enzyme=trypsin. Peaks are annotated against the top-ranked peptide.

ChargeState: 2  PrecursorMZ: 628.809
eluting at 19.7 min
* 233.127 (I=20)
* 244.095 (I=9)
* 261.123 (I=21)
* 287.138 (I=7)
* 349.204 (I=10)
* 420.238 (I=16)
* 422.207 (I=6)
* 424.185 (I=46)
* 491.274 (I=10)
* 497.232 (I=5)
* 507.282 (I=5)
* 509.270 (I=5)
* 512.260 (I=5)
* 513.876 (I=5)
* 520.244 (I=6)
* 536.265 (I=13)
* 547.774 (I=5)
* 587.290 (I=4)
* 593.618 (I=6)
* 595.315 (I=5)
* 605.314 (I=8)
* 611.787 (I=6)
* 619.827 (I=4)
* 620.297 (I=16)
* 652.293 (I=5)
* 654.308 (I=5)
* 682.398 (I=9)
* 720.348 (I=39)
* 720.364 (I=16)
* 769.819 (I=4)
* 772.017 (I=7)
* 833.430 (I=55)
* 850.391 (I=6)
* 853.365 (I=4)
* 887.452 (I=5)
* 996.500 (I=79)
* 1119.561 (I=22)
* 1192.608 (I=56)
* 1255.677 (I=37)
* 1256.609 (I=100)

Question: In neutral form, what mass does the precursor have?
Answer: It is 1255.603 Da, since (m/z − 1.00728) × 2 gives that value.

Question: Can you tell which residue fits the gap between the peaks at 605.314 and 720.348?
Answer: A difference of 115.034 is observed; it matches aspartate (D), residue mass 115.027.

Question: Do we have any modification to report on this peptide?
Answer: Yes. Modification list: oxidation on M1.

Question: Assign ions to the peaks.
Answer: a2+ at 233.127 | b2+ at 261.123 | y3+ at 349.204 | y4+ at 420.238 | b3+ at 424.185 | y5+ at 491.274 | y6+ at 605.314 | parent-NH3++ at 620.297 | b5+ at 652.293 | y7+ at 720.348 | y8+ at 833.430 | y9+ at 996.500 | parent+ at 1256.609

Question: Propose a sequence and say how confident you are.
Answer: M(ox)IYLDNAATTK
Probability correct: 0.99